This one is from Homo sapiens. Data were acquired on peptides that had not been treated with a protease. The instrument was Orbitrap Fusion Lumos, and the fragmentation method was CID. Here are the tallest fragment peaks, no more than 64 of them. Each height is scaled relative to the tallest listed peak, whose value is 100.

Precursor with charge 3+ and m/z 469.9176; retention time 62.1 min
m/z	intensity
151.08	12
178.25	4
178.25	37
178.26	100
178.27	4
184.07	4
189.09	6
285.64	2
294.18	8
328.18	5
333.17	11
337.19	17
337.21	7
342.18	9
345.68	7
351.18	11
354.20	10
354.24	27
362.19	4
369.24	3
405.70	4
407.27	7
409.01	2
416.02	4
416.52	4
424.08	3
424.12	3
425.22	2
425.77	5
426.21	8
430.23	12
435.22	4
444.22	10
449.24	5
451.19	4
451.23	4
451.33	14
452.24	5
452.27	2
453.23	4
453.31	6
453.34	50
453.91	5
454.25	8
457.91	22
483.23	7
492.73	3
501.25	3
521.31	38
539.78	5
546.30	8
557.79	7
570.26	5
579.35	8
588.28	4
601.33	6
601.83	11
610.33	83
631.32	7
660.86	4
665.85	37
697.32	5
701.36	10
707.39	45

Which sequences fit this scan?
STQRDLWNIFK, 0.99

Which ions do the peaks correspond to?
m/z 294.18: y2 +FK
m/z 407.27: y3 +I
m/z 521.31: y4 +N
m/z 707.39: y5 +W
m/z 354.20: y5^2
m/z 546.30: y8^2 +RDL
m/z 610.33: y9^2 +Q
m/z 660.86: y10^2 +T
m/z 189.09: b2 +ST
m/z 588.28: b5 +QRD
m/z 701.36: b6 +L
m/z 351.18: b6^2
m/z 444.22: b7^2 +W
m/z 501.25: b8^2 +N
m/z 557.79: b9^2 +I
m/z 631.32: b10^2 +F
m/z 345.68: y5-NH3^2
m/z 601.33: y9-H2O^2
m/z 601.83: y9-NH3^2
m/z 570.26: b5-H2O
m/z 285.64: b5-H2O^2
m/z 342.18: b6-H2O^2
m/z 435.22: b7-H2O^2
m/z 492.73: b8-NH3^2